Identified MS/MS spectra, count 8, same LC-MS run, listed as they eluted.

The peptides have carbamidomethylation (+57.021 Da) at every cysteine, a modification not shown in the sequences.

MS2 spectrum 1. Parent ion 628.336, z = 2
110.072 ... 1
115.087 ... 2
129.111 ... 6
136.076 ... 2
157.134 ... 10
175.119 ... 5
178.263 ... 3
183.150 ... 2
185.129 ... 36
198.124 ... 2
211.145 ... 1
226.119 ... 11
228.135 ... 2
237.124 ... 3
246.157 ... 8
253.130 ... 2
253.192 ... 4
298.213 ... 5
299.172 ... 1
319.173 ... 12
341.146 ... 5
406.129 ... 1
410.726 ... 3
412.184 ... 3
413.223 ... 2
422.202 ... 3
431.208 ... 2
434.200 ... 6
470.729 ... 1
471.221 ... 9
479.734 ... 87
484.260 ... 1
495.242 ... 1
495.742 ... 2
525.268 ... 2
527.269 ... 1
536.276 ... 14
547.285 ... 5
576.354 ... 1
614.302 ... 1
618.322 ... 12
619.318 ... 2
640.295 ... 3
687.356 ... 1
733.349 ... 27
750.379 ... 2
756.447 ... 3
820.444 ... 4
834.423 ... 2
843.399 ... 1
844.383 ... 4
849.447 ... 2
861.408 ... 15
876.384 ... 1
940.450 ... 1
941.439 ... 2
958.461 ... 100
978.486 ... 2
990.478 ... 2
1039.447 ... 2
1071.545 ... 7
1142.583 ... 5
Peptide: IALPQDALDSGR
Confidence: 99%
Intensity explained: 85% | Source protein: Probable multidrug resistance efflux protein (RHE_CH03652, Q2K429) | Protein positions: 375-386 | Neutral mass: 1254.657 Da | Order not fixed by the main ion series: S10-G11
Fragment annotation: 157.134 [a2], 175.119 [y1], 183.150 [internal-LP-CO], 185.129 [b2], 198.124 [internal-PQ-CO], 211.145 [internal-LP], 226.119 [internal-PQ], 298.213 [b3], 319.173 [y3], 341.146 [internal-PQD], 412.184 [internal-PQDA], 422.202 [y8-H2O^2], 431.208 [y8^2], 434.200 [y4], 470.729 [y9-H2O^2], 471.221 [y9-NH3^2], 479.734 [y9^2], 525.268 [internal-PQDAL], 527.269 [y10-H2O^2], 536.276 [y10^2], 547.285 [y5], 618.322 [y6], 640.295 [internal-PQDALD], 733.349 [y7], 843.399 [y8-H2O], 844.383 [y8-NH3], 861.408 [y8], 940.450 [y9-H2O], 941.439 [y9-NH3], 958.461 [y9], 1071.545 [y10], 1142.583 [y11]

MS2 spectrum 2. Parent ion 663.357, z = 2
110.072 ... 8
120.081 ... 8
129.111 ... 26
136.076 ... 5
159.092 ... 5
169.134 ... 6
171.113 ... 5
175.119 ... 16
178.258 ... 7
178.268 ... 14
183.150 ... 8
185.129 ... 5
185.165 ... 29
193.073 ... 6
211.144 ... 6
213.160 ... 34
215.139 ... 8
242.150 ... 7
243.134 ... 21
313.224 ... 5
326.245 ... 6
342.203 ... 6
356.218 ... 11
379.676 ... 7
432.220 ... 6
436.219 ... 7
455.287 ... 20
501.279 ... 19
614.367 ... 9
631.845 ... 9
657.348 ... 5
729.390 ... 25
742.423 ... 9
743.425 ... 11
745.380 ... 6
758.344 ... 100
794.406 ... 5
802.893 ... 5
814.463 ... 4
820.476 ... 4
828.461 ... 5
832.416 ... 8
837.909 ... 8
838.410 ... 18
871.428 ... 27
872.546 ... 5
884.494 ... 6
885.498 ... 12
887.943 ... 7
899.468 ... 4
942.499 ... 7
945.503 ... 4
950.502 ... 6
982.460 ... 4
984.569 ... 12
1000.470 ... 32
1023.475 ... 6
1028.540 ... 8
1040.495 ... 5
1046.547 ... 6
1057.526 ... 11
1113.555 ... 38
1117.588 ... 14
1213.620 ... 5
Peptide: VIIELPNDEAGR
Confidence: 99%
Intensity explained: 50% | Source protein: Mechanosensitive ion channel protein (RHE_CH02151, Q2K8A2) | Protein positions: 45-56 | Neutral mass: 1324.699 Da | Order not fixed by the main ion series: V1-I2, P6-D8, E9-G11
Fragment annotation: 175.119 [y1], 183.150 [internal-LP-CO], 185.165 [a2], 211.144 [internal-LP], 213.160 [b2], 215.139 [internal-IE-CO], 243.134 [internal-IE], 326.245 [b3], 356.218 [internal-IIE], 379.676 [y7^2], 432.220 [y4], 436.219 [y8^2], 455.287 [b4], 758.344 [y7], 871.428 [y8], 982.460 [y9-H2O], 1000.470 [y9], 1113.555 [y10]

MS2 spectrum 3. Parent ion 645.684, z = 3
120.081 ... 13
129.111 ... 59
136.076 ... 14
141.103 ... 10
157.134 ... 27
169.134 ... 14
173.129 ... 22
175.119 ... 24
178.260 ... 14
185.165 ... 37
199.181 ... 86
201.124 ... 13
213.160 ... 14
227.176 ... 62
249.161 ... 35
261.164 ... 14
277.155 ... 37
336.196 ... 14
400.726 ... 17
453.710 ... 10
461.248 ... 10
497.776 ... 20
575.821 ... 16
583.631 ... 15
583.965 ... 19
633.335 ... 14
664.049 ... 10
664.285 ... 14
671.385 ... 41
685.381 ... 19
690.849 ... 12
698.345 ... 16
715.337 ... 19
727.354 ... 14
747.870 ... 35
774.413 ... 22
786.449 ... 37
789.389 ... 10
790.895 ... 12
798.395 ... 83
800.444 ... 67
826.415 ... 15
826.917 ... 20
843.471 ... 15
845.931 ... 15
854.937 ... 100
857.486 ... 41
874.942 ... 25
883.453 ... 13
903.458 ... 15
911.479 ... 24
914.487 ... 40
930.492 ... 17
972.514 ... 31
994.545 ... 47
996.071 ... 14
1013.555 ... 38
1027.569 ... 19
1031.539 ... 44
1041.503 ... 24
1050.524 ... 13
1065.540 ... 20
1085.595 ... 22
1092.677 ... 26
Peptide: ILLTNDDGVHAGGLAALER
Confidence: 99%
Intensity explained: 37% | Source protein: 5'-nucleotidase SurE (surE, Q2K966) | Protein positions: 3-21 | Neutral mass: 1934.030 Da | Order not fixed by the main ion series: G8-V9, G12-E18
Fragment annotation: 175.119 [y1], 199.181 [a2], 227.176 [b2], 497.776 [y10^2], 575.821 [y12^2], 633.335 [y13^2], 690.849 [y14^2], 747.870 [y15^2], 786.449 [y8], 789.389 [y16-H2O^2], 798.395 [y16^2], 845.931 [y17-H2O^2], 854.937 [y17^2], 857.486 [y9], 911.479 [y18^2], 994.545 [y10]
Probable co-eluting peptide: ALPAGDWHIETAPLTANR [z=3] - 461.248 [y4], 671.385 [y6], 843.471 [y8], 972.514 [y9], 1085.595 [y10]

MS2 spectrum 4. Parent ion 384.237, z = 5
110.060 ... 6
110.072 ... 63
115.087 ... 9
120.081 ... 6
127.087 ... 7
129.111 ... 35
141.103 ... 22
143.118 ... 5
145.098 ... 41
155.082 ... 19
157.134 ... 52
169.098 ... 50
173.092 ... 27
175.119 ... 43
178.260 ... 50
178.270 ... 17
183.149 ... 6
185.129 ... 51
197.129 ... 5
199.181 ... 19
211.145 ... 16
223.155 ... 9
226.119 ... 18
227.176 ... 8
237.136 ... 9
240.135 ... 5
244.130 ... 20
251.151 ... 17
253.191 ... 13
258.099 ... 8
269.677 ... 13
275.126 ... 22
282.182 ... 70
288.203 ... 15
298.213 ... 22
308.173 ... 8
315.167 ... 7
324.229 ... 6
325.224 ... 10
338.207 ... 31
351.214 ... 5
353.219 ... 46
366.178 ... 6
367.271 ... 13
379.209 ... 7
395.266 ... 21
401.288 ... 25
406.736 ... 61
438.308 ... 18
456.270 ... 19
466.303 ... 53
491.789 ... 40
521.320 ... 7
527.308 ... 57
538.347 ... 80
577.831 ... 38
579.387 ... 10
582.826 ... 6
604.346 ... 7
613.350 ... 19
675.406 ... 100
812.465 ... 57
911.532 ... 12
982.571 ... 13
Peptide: IAIPALLATAAVHHHLIR
Confidence: 99%
Intensity explained: 87% | Source protein: Glutamate synthase [NADPH] large chain (gltB, Q2K4B4) | Protein positions: 669-686 | Neutral mass: 1916.149 Da | Order not fixed by the main ion series: I1-A2
Fragment annotation: 110.072 [H immonium], 141.103 [internal-PA-CO], 145.098 [internal-AT-CO], 155.082 [internal-AT-H2O], 157.134 [a2], 169.098 [internal-PA], 173.092 [internal-AT], 175.119 [y1], 183.149 [internal-IP-CO], 185.129 [b2], 199.181 [internal-LL-CO], 211.145 [internal-IP], 223.155 [internal-HL-CO], 226.119 [internal-ATA-H2O], 227.176 [internal-LL], 237.136 [internal-VH], 244.130 [internal-ATA], 251.151 [internal-HL], 269.677 [y4^2], 275.126 [internal-HH], 282.182 [internal-AIP], 288.203 [y2], 298.213 [b3], 308.173 [internal-AVH], 315.167 [internal-ATAA], 338.207 [y5^2], 353.219 [internal-AIPA], 367.271 [a4], 379.209 [internal-AAVH], 395.266 [b4], 401.288 [y3], 406.736 [y6^2], 438.308 [a5], 456.270 [y7^2], 466.303 [b5], 491.789 [y8^2], 521.320 [y4-NH3], 527.308 [y9^2], 538.347 [y4], 577.831 [y10^2], 579.387 [b6], 604.346 [y11-H2O^2], 613.350 [y11^2], 675.406 [y5], 812.465 [y6], 911.532 [y7], 982.571 [y8]

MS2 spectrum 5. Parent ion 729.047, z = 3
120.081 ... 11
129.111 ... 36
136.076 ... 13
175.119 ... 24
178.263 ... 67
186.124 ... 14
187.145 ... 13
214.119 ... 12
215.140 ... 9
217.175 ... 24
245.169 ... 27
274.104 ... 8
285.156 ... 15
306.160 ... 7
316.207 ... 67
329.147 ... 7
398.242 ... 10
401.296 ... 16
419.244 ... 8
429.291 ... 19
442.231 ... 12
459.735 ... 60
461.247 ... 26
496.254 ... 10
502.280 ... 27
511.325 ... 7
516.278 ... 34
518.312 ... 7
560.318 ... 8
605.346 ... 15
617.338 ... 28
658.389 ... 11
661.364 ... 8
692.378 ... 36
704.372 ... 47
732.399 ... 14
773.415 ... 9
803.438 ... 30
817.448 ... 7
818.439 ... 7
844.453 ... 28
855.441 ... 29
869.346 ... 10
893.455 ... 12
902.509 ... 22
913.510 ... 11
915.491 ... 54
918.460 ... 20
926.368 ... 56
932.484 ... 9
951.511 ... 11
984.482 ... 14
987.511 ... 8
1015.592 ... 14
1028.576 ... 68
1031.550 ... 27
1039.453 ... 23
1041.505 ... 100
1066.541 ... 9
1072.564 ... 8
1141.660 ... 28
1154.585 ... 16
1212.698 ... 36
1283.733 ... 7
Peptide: LTAMHHLNLIGEYSSVMLR
Confidence: 99%
Intensity explained: 31% | Source protein: Glucosyltransferase protein (RHE_CH01521, Q2KA12) | Protein positions: 150-168 | Neutral mass: 2184.119 Da | Order not fixed by the main ion series: L1-T2, A3-N8, M17-L18
Fragment annotation: 136.076 [Y immonium], 175.119 [y1], 187.145 [a2], 215.140 [b2], 398.242 [internal-NLIG], 419.244 [y3], 459.735 [b8^2], 516.278 [b9^2], 518.312 [y4], 605.346 [y5], 692.378 [y6], 855.441 [y7], 918.460 [b8], 984.482 [y8], 1031.550 [b9], 1041.505 [y9], 1154.585 [y10]
Probable co-eluting peptide: IADAALVAAATLSNR [z=2] - 442.231 [b5], 661.364 [y6], 732.399 [y7], 803.438 [y8], 902.509 [y9], 1015.592 [y10]

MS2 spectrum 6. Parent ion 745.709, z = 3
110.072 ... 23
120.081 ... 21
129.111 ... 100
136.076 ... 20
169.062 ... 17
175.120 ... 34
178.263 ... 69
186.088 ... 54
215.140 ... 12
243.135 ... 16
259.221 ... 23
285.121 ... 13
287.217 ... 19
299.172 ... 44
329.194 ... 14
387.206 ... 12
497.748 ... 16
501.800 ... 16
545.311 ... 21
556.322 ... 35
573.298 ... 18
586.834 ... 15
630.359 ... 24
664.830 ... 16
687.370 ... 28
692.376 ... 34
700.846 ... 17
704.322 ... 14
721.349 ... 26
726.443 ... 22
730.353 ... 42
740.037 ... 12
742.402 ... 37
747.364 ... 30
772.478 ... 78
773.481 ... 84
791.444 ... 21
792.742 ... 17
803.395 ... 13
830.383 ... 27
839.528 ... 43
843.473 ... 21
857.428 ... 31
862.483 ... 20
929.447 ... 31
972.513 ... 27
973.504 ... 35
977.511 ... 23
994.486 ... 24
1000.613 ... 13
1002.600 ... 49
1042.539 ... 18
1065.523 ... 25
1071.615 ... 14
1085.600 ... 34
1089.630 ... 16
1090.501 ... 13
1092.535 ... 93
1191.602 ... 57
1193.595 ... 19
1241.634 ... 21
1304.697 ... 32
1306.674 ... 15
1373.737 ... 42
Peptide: RIGDDAMAVLQAHDWPGNIR
Confidence: 90%
Intensity explained: 21% | Source protein: C4-dicarboxylate transport transcriptional regulatory protein DctD (ntrX, Q2K8U8) | Protein positions: 338-357 | Neutral mass: 2234.105 Da | Order not fixed by the main ion series: R1-A8, P16-I19
Fragment annotation: 110.072 [H immonium], 175.120 [y1], 497.748 [y8^2], 556.322 [y5], 740.037 [precursor-NH3^3], 742.402 [y6], 747.364 [b14^2], 830.383 [b8], 857.428 [y7], 929.447 [b9], 994.486 [y8], 1042.539 [b10], 1065.523 [y9], 1193.595 [y10], 1241.634 [b12], 1306.674 [y11]
Probable co-eluting peptide: GQLVDDAVFAEAVR [z=2] - 186.088 [b2], 299.172 [b3], 692.376 [y6], 791.444 [y7], 862.483 [y8], 977.511 [y9], 1092.535 [y10], 1191.602 [y11], 1304.697 [y12]

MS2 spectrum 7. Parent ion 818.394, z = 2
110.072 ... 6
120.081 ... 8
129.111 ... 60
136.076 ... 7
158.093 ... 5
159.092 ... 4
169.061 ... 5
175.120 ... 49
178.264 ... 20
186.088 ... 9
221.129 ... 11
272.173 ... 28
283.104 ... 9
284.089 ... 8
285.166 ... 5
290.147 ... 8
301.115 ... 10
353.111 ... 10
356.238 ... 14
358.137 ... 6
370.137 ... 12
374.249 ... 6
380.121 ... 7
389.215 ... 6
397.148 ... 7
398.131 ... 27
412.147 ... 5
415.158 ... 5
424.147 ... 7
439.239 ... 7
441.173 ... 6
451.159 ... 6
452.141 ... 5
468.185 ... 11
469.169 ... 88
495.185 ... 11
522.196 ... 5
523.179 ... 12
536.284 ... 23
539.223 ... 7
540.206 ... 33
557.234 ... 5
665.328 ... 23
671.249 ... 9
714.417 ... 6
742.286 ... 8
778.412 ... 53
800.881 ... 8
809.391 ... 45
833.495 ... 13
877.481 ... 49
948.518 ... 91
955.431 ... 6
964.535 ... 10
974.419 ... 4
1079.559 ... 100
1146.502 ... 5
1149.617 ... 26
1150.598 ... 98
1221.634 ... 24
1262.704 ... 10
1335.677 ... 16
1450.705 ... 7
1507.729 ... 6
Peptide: QGDNAAMAVIEFVDR
Confidence: 99%
Intensity explained: 72% | Source protein: Large ribosomal subunit protein bL17 (rplQ, Q2K9J1) | Protein positions: 104-118 | Neutral mass: 1634.773 Da | Order not fixed by the main ion series: none
Fragment annotation: 120.081 [F immonium], 158.093 [a2], 169.061 [b2-NH3], 175.120 [y1], 186.088 [b2], 283.104 [b3-H2O], 284.089 [b3-NH3], 290.147 [y2], 301.115 [b3], 358.137 [internal-GDNA], 389.215 [y3], 397.148 [b4-H2O], 398.131 [b4-NH3], 415.158 [b4], 468.185 [b5-H2O], 469.169 [b5-NH3], 536.284 [y4], 539.223 [b6-H2O], 540.206 [b6-NH3], 557.234 [b6], 665.328 [y5], 671.249 [b7-NH3], 742.286 [b8-NH3], 778.412 [y6], 809.391 [precursor-H2O^2], 877.481 [y7], 948.518 [y8], 1079.559 [y9], 1150.598 [y10], 1221.634 [y11], 1335.677 [y12], 1450.705 [y13], 1507.729 [y14]

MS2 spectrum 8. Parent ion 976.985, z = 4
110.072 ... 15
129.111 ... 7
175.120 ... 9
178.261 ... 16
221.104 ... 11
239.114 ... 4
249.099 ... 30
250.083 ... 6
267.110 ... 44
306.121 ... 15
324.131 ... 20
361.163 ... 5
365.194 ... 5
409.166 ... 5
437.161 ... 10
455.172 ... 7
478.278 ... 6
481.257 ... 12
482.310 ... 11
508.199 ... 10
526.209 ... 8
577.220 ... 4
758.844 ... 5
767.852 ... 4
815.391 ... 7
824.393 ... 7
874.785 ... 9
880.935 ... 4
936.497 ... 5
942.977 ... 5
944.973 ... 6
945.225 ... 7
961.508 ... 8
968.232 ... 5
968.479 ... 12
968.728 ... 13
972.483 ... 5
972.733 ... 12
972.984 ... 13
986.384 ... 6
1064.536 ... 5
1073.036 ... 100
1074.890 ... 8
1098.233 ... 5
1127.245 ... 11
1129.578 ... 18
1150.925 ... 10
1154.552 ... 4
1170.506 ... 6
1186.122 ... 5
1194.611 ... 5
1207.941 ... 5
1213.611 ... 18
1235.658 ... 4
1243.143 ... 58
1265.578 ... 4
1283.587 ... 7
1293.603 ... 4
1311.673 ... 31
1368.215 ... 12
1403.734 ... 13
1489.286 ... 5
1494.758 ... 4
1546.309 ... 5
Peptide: EHGMASAMNGIALHGGLIPYSGGFLIFSDYCRPPIR
Confidence: 90%
Intensity explained: 80% | Source protein: Transketolase (tkt, Q2K4I5) | Protein positions: 398-433 | Neutral mass: 3903.911 Da | Order not fixed by the main ion series: E1-H2, A7-G10, P19-Y20, S21-D29, Y30-R32, P33-I35
Fragment annotation: 110.072 [H immonium], 175.120 [y1], 239.114 [a2], 249.099 [b2-H2O], 267.110 [b2], 306.121 [b3-H2O], 324.131 [b3], 365.194 [internal-LHGG], 437.161 [b4-H2O], 455.172 [b4], 481.257 [y7^2], 482.310 [y4], 508.199 [b5-H2O], 526.209 [b5], 758.844 [b16-H2O^2], 767.852 [b16^2], 815.391 [b17-H2O^2], 824.393 [b17^2], 874.785 [y23^3], 880.935 [b18^2], 942.977 [y16^2], 961.508 [y7], 972.483 [precursor-H2O^4], 972.733 [precursor-NH3^4], 972.984 [precursor-NH3^4 13C], 986.384 [b10], 1073.036 [y18^2], 1098.233 [y30^3], 1127.245 [y31^3], 1129.578 [y19^2], 1150.925 [y32^3], 1170.506 [b12], 1186.122 [y20^2], 1194.611 [y33^3], 1213.611 [y34^3], 1243.143 [y22^2], 1265.578 [b13-H2O], 1283.587 [b13], 1293.603 [y10-NH3], 1311.673 [y23^2], 1368.215 [y24^2], 1403.734 [y25^2]

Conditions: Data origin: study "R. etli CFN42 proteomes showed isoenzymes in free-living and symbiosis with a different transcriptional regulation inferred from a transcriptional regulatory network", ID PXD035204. The sample originates from Rhizobium etli CFN 42. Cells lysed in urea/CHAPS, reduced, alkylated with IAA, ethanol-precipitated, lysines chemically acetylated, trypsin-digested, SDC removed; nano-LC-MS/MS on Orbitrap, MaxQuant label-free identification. The sample: strain: CFN42; material: free-living cells; setting: free-living culture; time: 6 h growth; medium: minimal medium with ammonium chloride and succinate. Digestion: trypsin. Run on LTQ, fragmented with HCD.